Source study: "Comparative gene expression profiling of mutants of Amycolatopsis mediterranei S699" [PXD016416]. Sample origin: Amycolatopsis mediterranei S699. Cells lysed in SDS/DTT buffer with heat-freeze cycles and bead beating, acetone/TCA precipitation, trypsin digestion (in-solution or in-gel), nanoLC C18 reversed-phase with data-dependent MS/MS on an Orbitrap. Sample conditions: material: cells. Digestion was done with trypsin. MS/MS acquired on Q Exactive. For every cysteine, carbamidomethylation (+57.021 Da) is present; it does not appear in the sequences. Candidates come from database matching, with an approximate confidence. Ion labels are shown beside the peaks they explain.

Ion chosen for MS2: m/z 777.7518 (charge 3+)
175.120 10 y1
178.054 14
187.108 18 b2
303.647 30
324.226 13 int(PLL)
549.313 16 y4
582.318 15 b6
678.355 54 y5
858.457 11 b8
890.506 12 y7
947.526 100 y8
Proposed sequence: SVGQPLLYPDNSLGLVENFLR
Assignment confidence: fairly confident, 90%
Mods: none | Elemental formula: C106H167N27O32 | Precursor mass error: +2.8 ppm | Share of listed intensity explained: 85% | Bonds covered: 8 of 20 | Species: Amycolatopsis mediterranei | Observed mass: 2330.234 Da | Order not fixed by the main ion series: S1-V2, G3-L6, L7-Y8, P9-L13, L15-V16, N18-L20